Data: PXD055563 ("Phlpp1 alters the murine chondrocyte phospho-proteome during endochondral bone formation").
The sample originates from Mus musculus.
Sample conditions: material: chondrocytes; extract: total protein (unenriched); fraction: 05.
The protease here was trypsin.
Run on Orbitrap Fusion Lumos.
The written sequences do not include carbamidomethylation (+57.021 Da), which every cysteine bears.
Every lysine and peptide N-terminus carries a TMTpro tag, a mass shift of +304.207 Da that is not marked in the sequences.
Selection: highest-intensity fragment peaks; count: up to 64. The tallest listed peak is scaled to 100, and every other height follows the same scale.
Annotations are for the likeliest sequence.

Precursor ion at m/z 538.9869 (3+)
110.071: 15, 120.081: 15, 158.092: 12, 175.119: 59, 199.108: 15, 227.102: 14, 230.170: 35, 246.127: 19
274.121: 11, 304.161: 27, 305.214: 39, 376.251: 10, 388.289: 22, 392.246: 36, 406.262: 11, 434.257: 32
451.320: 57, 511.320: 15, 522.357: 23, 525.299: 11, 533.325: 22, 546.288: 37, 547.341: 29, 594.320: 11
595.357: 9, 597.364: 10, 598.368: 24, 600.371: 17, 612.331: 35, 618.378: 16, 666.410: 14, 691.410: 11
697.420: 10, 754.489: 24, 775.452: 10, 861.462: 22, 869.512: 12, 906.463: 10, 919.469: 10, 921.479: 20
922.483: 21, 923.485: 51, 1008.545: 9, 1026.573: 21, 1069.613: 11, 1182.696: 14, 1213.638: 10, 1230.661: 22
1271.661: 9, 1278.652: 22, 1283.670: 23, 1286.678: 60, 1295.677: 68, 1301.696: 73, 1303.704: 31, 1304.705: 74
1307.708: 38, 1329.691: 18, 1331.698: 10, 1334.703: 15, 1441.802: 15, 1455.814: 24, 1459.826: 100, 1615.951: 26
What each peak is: none
Hits: unknown